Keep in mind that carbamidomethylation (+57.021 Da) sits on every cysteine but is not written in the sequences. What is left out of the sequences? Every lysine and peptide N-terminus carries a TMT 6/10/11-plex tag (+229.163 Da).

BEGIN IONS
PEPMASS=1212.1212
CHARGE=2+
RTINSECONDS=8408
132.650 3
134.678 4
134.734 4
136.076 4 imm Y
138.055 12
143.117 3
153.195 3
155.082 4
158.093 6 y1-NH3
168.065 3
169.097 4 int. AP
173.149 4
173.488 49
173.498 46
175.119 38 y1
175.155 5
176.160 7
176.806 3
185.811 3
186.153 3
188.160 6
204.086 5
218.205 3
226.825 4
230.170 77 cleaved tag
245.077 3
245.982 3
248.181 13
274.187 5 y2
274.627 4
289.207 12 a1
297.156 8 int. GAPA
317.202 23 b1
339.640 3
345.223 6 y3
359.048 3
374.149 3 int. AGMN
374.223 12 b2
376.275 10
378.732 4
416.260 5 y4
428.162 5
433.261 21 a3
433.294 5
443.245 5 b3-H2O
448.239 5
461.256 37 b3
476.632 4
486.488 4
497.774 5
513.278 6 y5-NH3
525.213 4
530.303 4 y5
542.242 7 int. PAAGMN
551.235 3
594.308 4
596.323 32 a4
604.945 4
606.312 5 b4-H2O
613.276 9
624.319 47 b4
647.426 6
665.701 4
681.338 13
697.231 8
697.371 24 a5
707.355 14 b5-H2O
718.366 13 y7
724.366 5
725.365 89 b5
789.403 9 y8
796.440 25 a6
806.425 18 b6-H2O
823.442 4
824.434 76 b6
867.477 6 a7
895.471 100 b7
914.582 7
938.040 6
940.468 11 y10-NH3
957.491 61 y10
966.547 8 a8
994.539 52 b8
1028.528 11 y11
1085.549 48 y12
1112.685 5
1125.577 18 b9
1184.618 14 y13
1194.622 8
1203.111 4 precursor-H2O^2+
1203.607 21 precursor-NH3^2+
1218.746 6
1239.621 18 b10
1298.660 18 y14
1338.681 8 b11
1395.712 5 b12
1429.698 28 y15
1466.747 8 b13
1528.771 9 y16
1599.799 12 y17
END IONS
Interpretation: SGSYTVAVMNVGAPAAGMNAAVR - 99%
Modifications: only the fixed ones; Monoisotopic mass: 2422.2300 Da; Mass error: -0.9 ppm; Intensity explained: 76%; Bond coverage: 20 of 22; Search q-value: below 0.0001; Order taken from the database: P14-A15, G17-M18

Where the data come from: The sample is from Sus scrofa domesticus. Experimental condition: strain: Large White; material: myocardial tissue. Cleavage enzyme: trypsin. Fragmentation by HCD; spectra measured on Orbitrap Fusion.